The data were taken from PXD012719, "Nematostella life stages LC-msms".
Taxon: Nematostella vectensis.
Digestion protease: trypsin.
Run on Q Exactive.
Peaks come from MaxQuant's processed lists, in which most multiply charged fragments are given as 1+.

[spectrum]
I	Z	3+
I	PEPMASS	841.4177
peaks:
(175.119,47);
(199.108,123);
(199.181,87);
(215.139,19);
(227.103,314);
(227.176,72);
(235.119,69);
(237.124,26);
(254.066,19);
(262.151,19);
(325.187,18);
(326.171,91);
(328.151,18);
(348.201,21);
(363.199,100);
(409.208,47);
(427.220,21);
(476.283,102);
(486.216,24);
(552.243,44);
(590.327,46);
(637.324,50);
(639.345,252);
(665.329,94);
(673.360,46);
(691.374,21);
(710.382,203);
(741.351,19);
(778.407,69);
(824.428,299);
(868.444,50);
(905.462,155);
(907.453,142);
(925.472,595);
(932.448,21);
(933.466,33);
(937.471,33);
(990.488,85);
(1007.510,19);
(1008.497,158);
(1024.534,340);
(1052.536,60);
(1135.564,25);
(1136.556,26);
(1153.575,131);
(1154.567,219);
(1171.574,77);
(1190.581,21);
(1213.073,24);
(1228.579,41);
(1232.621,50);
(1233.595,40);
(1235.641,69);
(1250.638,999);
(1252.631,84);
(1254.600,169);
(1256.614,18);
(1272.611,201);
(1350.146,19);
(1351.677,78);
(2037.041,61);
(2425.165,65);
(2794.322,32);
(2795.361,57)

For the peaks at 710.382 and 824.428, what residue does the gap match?
The step is 114.046; asparagine (N) has residue mass 114.043 and matches it.

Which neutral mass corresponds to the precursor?
Applying (m/z − 1.00728) × 3 yields 2521.231 Da.

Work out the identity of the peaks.
m/z 175.119: y1
m/z 262.151: y2
m/z 363.199: y3
m/z 476.283: y4
m/z 639.345: y5
m/z 710.382: y6
m/z 824.428: y7
m/z 925.472: y8
m/z 1024.534: y9
m/z 1153.575: y10
m/z 1250.638: y11
m/z 1351.677: y12
m/z 552.243: b5
m/z 665.329: b6
m/z 778.407: b7
m/z 907.453: b8
m/z 1008.497: b9
m/z 1171.574: b10
m/z 1272.611: b11
m/z 1007.510: y9-NH3
m/z 1135.564: y10-H2O
m/z 1136.556: y10-NH3
m/z 1232.621: y11-H2O
m/z 990.488: b9-H2O
m/z 1254.600: b11-H2O
m/z 199.108: int(TP)
m/z 199.181: int(LL-CO)
m/z 215.139: int(IT)
m/z 227.103: int(EP)
m/z 227.176: int(LL)
m/z 235.119: int(PH)
m/z 326.171: int(PEV)
m/z 328.151: int(TEP)
m/z 348.201: int(PHL)
m/z 427.220: int(TPEV)
m/z 590.327: int(PHLLE)
m/z 691.374: int(PHLLET)

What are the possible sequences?
STEPHLLETYTPEVTNAYITSR
How sure: 0.99

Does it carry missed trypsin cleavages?
No.

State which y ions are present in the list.
y1, y2, y3, y4, y5, y6, y7, y8, y9, y10, y11 and y12.